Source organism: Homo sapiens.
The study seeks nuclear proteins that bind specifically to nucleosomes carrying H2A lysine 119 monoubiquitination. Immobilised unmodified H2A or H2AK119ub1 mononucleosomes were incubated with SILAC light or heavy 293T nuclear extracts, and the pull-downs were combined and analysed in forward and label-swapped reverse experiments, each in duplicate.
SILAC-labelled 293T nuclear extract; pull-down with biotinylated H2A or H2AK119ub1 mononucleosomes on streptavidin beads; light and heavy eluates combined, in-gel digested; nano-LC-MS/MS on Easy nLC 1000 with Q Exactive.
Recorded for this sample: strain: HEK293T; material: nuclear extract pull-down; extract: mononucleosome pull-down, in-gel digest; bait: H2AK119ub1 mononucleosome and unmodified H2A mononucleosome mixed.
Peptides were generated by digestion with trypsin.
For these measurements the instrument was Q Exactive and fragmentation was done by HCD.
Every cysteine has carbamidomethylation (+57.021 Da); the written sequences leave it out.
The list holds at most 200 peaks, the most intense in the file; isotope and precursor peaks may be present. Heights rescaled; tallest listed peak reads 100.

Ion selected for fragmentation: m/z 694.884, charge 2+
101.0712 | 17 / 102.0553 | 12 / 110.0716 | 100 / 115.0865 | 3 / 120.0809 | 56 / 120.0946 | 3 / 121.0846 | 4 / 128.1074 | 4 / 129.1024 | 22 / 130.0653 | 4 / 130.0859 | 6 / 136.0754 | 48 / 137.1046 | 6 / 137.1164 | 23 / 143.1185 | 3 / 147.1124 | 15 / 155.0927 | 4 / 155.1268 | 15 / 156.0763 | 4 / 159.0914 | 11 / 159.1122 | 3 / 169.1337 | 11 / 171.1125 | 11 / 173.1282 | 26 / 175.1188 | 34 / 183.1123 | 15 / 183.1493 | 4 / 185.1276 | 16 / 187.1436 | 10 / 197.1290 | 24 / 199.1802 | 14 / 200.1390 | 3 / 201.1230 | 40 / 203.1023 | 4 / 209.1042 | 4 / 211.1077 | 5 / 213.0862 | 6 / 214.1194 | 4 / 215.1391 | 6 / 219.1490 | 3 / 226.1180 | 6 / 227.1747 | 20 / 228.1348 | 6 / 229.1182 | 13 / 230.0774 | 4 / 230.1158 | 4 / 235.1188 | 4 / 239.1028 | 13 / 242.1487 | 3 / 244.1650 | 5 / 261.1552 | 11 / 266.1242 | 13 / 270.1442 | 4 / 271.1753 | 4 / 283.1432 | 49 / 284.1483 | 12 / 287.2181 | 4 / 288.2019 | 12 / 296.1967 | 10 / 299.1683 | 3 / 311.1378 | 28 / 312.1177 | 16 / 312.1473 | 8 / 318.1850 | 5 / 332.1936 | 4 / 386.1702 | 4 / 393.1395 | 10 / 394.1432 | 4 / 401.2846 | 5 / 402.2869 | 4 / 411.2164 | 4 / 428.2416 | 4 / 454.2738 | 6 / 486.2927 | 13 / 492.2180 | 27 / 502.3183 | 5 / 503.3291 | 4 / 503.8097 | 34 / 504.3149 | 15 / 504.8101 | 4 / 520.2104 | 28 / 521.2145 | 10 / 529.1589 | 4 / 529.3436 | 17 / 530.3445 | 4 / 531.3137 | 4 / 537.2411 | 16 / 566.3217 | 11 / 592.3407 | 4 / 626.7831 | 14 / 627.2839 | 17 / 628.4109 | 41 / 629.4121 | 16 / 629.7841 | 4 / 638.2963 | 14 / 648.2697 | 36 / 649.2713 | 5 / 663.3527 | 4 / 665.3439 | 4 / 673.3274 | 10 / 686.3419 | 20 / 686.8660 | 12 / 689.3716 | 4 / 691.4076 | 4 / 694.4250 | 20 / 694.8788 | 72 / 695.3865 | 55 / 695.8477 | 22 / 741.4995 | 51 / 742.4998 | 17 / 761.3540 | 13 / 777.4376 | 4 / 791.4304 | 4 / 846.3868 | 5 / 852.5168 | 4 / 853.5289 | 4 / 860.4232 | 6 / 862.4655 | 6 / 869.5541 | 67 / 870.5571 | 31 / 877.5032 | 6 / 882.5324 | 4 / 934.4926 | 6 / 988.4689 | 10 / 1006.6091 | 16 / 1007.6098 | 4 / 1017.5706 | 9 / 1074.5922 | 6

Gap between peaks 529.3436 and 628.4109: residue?
They sit 99.0673 apart, and that matches valine (V) (residue mass 99.0684).

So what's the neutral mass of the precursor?
The calculation (m/z − 1.00728) × 2 returns 1387.753 Da.

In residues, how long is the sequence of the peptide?
Residue count: 12.

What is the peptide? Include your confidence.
{"(pyro)-QEAAHQIVQLIR": "99%"}

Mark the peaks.
101.0712 imm. Q | 102.0553 imm. E | 110.0716 imm. H | 175.1188 y1 | 213.0862 a2 | 271.1753 y2-NH3 | 288.2019 y2 | 312.1177 b3 | 401.2846 y3 | 492.2180 a5 | 503.8097 y8^2 | 504.3149 y8^2 M+1 | 520.2104 b5 | 521.2145 b5 M+1 | 529.3436 y4 | 530.3445 y4 M+1 | 628.4109 y5 | 629.4121 y5 M+1 | 648.2697 b6 | 649.2713 b6 M+1 | 694.8788 precursor^2 | 695.3865 precursor^2 M+1 | 741.4995 y6 | 742.4998 y6 M+1 | 761.3540 b7 | 860.4232 b8 | 869.5541 y7 | 870.5571 y7 M+1 | 1006.6091 y8 | 1007.6098 y8 M+1